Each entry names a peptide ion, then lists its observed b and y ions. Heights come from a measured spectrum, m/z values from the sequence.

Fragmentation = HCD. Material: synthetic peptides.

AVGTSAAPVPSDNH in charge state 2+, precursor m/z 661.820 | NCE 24
156.077 / 1.0 y1
171.113 / 7.0 b2
228.134 / 2.0 b3
270.120 / 2.0 y2
329.182 / 9.0 b4
416.214 / 4.0 b5
487.251 / 12.0 b6
548.257 / 1.0 y11^2
558.288 / 23.0 b7
569.231 / 49.0 y5
576.768 / 6.0 y12^2
655.341 / 2.0 b8
668.300 / 2.0 y6
754.409 / 12.0 b9
765.353 / 100.0 y7
836.390 / 28.0 y8
907.427 / 14.0 y9
994.459 / 16.0 y10
1095.506 / 2.0 y11
1152.528 / 9.0 y12

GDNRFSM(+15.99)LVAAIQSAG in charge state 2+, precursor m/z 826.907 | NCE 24
147.076 / 4.4 y2
234.108 / 8.8 y3
362.167 / 32.3 y4
469.213 / 5.9 b8^2
475.251 / 13.2 y5
518.748 / 13.2 b9^2
546.288 / 5.9 y6
554.266 / 50.0 b10^2
589.785 / 100.0 b11^2
617.325 / 14.7 y7
646.327 / 38.2 b12^2
710.356 / 10.3 b13^2
753.872 / 33.8 b14^2
789.391 / 8.8 b15^2
824.336 / 4.4 b7
937.420 / 10.3 b8
1036.488 / 51.5 b9
1107.525 / 36.8 b10
1178.562 / 58.8 b11
1291.646 / 58.8 b12
1419.705 / 10.3 b13

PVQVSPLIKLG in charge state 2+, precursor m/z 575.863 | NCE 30
189.123 / 45.5 y2
197.128 / 47.7 b2
317.218 / 95.5 y3
320.723 / 13.6 y6^2
325.187 / 100.0 b3
424.255 / 43.2 b4
430.302 / 15.9 y4
511.287 / 36.4 b5
538.347 / 31.8 b10^2
640.439 / 54.5 y6
721.424 / 47.7 b7
727.471 / 79.5 y7
826.540 / 43.2 y8
834.508 / 90.9 b8
954.598 / 50.0 y9
962.603 / 15.9 b9

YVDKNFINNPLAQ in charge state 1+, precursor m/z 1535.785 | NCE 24
428.250 / 6.0 y4
542.293 / 3.0 y5
620.304 / 2.0 b5
656.336 / 5.0 y6
767.372 / 7.0 b6
769.420 / 3.0 y7
880.456 / 31.0 b7
916.489 / 7.0 y8
994.499 / 21.0 b8
1030.532 / 9.0 y9
1108.542 / 73.0 b9
1158.627 / 13.0 y10
1205.595 / 4.0 b10
1273.654 / 9.0 y11
1318.679 / 27.0 b11
1389.716 / 100.0 b12

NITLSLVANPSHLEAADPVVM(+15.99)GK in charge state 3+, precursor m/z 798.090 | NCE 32
147.113 / 9.0 y1
204.134 / 20.0 y2
228.134 / 90.0 b2
323.683 / 3.0 y6^2
329.182 / 40.0 b3
351.170 / 51.0 y3
442.266 / 3.0 b4
450.238 / 32.0 y4
529.298 / 7.0 b5
573.297 / 6.0 y11^2
641.827 / 9.0 y12^2
646.359 / 100.0 y6
685.343 / 4.0 y13^2
733.869 / 33.0 y14^2
741.451 / 3.0 b7
761.386 / 12.0 y7
790.891 / 15.0 y15^2
826.409 / 27.0 y16^2
832.423 / 11.0 y8
875.943 / 30.0 y17^2
903.460 / 14.0 y9
932.485 / 17.0 y18^2
976.001 / 34.0 y19^2
1032.503 / 28.0 y10
1083.067 / 26.0 y21^2
1145.587 / 11.0 y11
1282.646 / 7.0 y12
1369.678 / 4.0 y13
1466.731 / 17.0 y14
1580.774 / 4.0 y15

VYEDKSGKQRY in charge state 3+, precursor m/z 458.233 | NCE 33
182.081 / 5.0 y1
338.182 / 4.0 y2
433.746 / 23.0 y7^2
466.241 / 10.0 y3
491.259 / 31.0 y8^2
555.781 / 67.0 y9^2
637.312 / 100.0 y10^2
651.357 / 18.0 y5
738.389 / 53.0 y6
866.484 / 10.0 y7
981.511 / 11.0 y8

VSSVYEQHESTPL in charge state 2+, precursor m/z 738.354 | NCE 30
187.108 / 8.0 b2
229.155 / 100.0 y2
274.140 / 3.0 b3
330.202 / 5.0 y3
373.208 / 2.0 b4
683.336 / 4.0 y6
793.373 / 2.0 b7
811.394 / 1.0 y7
930.432 / 3.0 b8
940.437 / 3.0 y8
1059.474 / 7.0 b9
1103.500 / 9.0 y9
1146.506 / 5.0 b10
1202.569 / 2.0 y10
1247.554 / 9.0 b11
1289.601 / 2.0 y11
1376.633 / 2.0 y12